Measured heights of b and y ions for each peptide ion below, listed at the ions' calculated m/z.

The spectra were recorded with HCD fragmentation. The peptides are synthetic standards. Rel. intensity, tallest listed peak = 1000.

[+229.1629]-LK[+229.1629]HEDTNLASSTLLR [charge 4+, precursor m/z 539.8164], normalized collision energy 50
[175.119,690] (y1+), [279.862,90] (b3+++), [288.203,190] (y2+), [322.876,140] (b4+++), [343.254,340] (b1+), [350.760,1000] (b2++),
[361.218,490] (b5+++), [401.287,170] (y3+), [419.289,920] (b3++), [432.915,20] (b7+++), [483.810,280] (b4++), [502.335,170] (y4+),
[541.324,880] (b5++), [589.367,200] (y5+), [591.848,100] (b6++), [648.869,290] (b7++), [676.399,540] (y6+), [700.512,70] (b2+),
[747.436,220] (y7+), [860.520,30] (y8+), [907.502,20] (y14++)

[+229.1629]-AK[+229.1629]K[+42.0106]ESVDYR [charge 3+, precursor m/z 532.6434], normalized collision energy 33
[175.119,30] (y1+), [338.182,610] (y2+), [479.310,30] (b4++), [522.826,20] (b5++), [572.361,20] (b6++), [629.874,1000] (b7++),
[711.406,10] (b8++)

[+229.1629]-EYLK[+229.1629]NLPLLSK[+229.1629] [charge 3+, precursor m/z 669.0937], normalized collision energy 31
[359.213,70] (b1+), [376.276,60] (y1+), [393.768,70] (y5++), [450.310,10] (y6++), [463.308,140] (y2+), [496.813,100] (b4++),
[522.276,30] (b2+), [553.834,360] (b5++), [576.392,130] (y3+), [610.376,1000] (b6++), [635.360,20] (b3+), [658.903,30] (b7++),
[685.960,30] (y8++), [689.476,40] (y4+), [715.445,100] (b8++), [742.502,20] (y9++), [771.987,50] (b9++), [786.529,340] (y5+),
[815.503,20] (b10++), [824.034,40] (y10++), [899.613,20] (y6+), [1013.656,20] (y7+), [1106.661,10] (b5+), [1219.745,20] (b6+)

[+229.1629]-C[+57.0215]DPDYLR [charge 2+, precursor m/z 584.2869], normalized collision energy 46
[175.119,1000] (y1+), [288.203,90] (y2+), [390.201,290] (b1+), [451.266,770] (y3+), [505.228,980] (b2+), [566.293,30] (y4+),
[602.281,30] (b3+), [663.346,730] (y5+), [717.307,700] (b4+), [880.371,40] (b5+)

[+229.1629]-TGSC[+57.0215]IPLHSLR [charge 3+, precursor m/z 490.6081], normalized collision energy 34
[175.119,70] (y1+), [256.651,150] (y4++), [288.203,20] (y2+), [313.193,30] (y5++), [331.218,10] (b1+), [361.719,240] (y6++),
[375.235,130] (y3+), [388.239,40] (b2+), [475.271,230] (b3+), [512.294,380] (y4+), [625.378,170] (y5+), [635.302,780] (b4+),
[722.431,1000] (y6+), [748.386,250] (b5+), [835.515,20] (y7+), [958.523,30] (b7+)

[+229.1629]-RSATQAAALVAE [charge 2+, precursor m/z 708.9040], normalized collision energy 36
[148.060,80] (y1+), [219.098,110] (y2+), [318.166,10] (y3+), [422.746,100] (b6++), [458.264,420] (b7++), [493.783,1000] (b8++),
[550.325,530] (b9++), [599.859,130] (b10++), [635.377,30] (b11++), [773.447,10] (b5+), [844.484,20] (b6+), [915.521,50] (b7+),
[986.558,150] (b8+), [1099.642,100] (b9+), [1198.711,10] (b10+)

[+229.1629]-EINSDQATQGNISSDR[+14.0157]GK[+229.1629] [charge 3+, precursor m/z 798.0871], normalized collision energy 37
[302.211,840] (y3++), [359.213,780] (b1+), [359.724,50] (y4++), [376.276,100] (y1+), [433.297,320] (y2+), [446.756,40] (y6++),
[472.297,420] (b2+), [503.298,30] (y7++), [560.320,60] (y8++), [586.340,280] (b3+), [588.830,170] (y9++), [603.414,160] (y3+),
[652.860,120] (y10++), [673.372,160] (b4+), [703.383,230] (y11++), [738.902,220] (y12++), [788.399,1000] (b5+), [802.931,650] (y13++),
[805.473,70] (y5+), [860.445,110] (y14++), [892.505,210] (y6+), [903.961,180] (y15++), [916.457,400] (b6+), [960.982,310] (y16++),
[987.494,350] (b7+), [1005.589,50] (y7+), [1008.993,90] (b17++), [1017.524,330] (y17++), [1088.542,190] (b8+), [1176.653,190] (y9+),
[1216.601,70] (b9+), [1273.622,70] (b10+), [1304.712,100] (y10+), [1405.760,120] (y11+), [1476.797,60] (y12+), [1789.840,40] (b15+)

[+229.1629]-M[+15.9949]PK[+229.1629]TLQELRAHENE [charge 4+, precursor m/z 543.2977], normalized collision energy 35
[148.060,250] (y1+), [262.103,240] (y2+), [377.206,90] (b1+), [391.146,20] (y3+), [416.262,90] (b3++), [434.717,160] (y7++),
[466.786,170] (b4++), [524.650,140] (b9+++), [548.329,160] (b10+++), [587.357,60] (b6++), [594.015,1000] (b11+++), [598.662,50] (y13+++),
[637.029,440] (b12+++), [651.878,190] (b7++), [675.043,230] (b13+++), [755.343,30] (y6+), [897.489,20] (y13++), [997.470,30] (y8+)

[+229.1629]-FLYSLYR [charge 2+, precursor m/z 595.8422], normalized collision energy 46
[175.119,1000] (y1+), [338.182,100] (y2+), [377.239,850] (b1+), [451.266,70] (y3+), [490.323,910] (b2+), [538.298,90] (y4+),
[653.386,590] (b3+), [701.362,60] (y5+), [740.418,420] (b4+), [814.446,100] (y6+)

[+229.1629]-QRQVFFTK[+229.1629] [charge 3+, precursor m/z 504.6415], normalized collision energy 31
[120.081,641] (imm F), [239.165,31] (y2++), [257.669,438] (b2++), [312.700,62] (y3++), [321.698,297] (b3++), [358.229,47] (b1+),
[371.232,281] (b4++), [376.276,500] (y1+), [444.766,438] (b5++), [477.323,1000] (y2+), [514.330,156] (b2+), [518.300,250] (b6++),
[568.824,109] (b7++), [624.392,938] (y3+), [642.388,219] (b3+), [741.457,62] (b4+), [771.460,516] (y4+), [870.529,141] (y5+),
[888.525,78] (b5+), [998.587,109] (y6+), [1035.594,47] (b6+), [1136.641,31] (b7+)